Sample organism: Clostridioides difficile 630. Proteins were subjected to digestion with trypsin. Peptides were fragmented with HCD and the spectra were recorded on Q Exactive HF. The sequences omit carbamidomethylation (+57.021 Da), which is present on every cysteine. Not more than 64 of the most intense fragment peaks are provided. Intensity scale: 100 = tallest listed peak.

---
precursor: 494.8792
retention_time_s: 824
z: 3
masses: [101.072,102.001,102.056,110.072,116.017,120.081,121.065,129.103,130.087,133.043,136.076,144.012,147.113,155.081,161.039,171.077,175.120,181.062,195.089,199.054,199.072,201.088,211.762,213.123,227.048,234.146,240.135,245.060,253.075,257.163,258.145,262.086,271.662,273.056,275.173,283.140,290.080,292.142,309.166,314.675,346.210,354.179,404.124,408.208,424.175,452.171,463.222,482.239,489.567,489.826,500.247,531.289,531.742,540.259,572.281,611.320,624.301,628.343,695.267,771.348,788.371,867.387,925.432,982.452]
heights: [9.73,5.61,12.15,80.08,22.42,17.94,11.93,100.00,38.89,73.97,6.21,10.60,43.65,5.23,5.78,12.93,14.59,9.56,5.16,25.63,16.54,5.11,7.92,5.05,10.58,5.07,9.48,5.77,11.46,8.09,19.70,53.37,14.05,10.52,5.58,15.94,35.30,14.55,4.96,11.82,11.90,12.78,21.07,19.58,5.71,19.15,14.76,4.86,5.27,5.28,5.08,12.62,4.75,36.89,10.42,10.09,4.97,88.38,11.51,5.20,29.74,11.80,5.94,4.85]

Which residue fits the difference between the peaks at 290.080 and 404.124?
They sit 114.044 apart, and that matches asparagine (N) (residue mass 114.043).

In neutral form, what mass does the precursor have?
1481.616 Da = 3 × (m/z − 1.00728).

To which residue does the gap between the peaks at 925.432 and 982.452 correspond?
The peaks are 57.020 apart, matching glycine (G) with residue mass 57.021.

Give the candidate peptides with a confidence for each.
CENPGHCPGQAQK [firm, 99%]

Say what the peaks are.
[(147.113, "y1"), (275.173, "y2"), (346.210, "y3"), (531.289, "y5"), (628.343, "y6"), (314.675, "y6++"), (788.371, "y7"), (925.432, "y8"), (463.222, "y8++"), (982.452, "y9"), (540.259, "y10++"), (290.080, "b2"), (404.124, "b3"), (695.267, "b6"), (129.103, "y1-H2O"), (130.087, "y1-NH3"), (257.163, "y2-H2O"), (258.145, "y2-NH3"), (611.320, "y6-NH3"), (771.348, "y7-NH3"), (531.742, "y10-NH3++"), (133.043, "a1"), (262.086, "a2"), (155.081, "internal-PG"), (195.089, "internal-GH"), (283.140, "internal-PGQ"), (292.142, "internal-PGH"), (354.179, "internal-PGQA"), (452.171, "internal-PGHC"), (482.239, "internal-PGQAQ"), (101.072, "immonium Q"), (102.056, "immonium E"), (110.072, "immonium H")]

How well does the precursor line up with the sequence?
Expected m/z 494.8786; deviation +1.2 ppm.

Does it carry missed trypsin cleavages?
Zero missed sites.